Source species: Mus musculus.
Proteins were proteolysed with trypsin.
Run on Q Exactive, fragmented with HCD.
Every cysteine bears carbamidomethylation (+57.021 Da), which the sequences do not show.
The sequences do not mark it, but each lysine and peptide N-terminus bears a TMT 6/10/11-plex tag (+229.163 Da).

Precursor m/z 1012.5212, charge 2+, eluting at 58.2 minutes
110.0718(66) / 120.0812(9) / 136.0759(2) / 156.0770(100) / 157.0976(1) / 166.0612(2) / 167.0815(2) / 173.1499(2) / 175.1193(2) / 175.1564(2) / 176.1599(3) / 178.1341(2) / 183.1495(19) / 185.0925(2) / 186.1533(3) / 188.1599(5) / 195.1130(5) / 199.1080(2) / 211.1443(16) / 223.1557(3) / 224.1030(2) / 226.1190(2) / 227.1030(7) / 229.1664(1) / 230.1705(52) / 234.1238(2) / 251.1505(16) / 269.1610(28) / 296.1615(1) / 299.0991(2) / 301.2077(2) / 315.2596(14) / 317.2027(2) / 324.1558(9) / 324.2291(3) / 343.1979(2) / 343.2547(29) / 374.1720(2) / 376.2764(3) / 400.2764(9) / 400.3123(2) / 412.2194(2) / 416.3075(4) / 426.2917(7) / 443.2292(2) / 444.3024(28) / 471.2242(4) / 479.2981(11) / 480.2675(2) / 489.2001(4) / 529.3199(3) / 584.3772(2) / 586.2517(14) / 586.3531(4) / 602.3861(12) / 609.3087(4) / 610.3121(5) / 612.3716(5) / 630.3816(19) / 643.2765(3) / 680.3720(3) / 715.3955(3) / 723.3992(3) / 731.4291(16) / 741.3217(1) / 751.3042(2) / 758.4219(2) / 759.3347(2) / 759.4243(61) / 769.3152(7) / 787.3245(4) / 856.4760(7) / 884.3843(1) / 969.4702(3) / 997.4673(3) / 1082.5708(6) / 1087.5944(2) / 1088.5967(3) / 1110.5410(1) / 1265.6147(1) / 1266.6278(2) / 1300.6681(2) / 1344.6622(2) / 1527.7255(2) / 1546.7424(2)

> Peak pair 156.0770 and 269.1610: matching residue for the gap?
Peak-to-peak difference 113.0840; matches leucine or isoleucine (L/I), residue mass 113.0841.

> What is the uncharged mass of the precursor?
Computed: 2023.028 Da. Method: (m/z − 1.00728) × 2.

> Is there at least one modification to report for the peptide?
No, none to report.

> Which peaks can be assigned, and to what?
156.0770 = y(1), 269.1610 = y(2), 479.2981 = y(4), 680.3720 = y(7), 1265.6147 = y(12), 343.2547 = b(1), 444.3024 = b(2), 630.3816 = b(3), 759.4243 = b(4), 856.4760 = b(5), 1082.5708 = b(7), 1344.6622 = b(9), 251.1505 = y(2)-18, 426.2917 = b(2)-18, 612.3716 = b(3)-18, 1527.7255 = b(12)-18, 315.2596 = a(1), 416.3075 = a(2), 602.3861 = a(3), 731.4291 = a(4), 157.0976 = internal-SP-28, 167.0815 = internal-SP-18, 183.1495 = internal-PI-28, 185.0925 = internal-SP, 195.1130 = internal-PP, 199.1080 = internal-EP-28, 211.1443 = internal-PI, 227.1030 = internal-EP, 324.1558 = internal-EPP, 324.2291 = internal-PIL, 374.1720 = internal-PEF, 471.2242 = internal-PPEF, 489.2001 = internal-PEFD, 586.2517 = internal-PPEFD, 643.2765 = internal-PPEFDG, 110.0718 = imm. H, 120.0812 = imm. F, 230.1705 = intact tag, 1266.6278 = y(12) isotope

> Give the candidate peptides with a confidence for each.
LTWEPPEFDGGSPILH
Estimated confidence: very strong

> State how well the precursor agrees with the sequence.
Error +1.2 ppm vs. calculated m/z 1012.5200.

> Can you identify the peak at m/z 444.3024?
The peak at m/z 444.3024 is b(2): the first 2 residues (LT), charge 1+.

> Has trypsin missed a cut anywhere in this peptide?
No.

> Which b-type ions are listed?
b1, b2, b3, b4, b5, b7 and b9.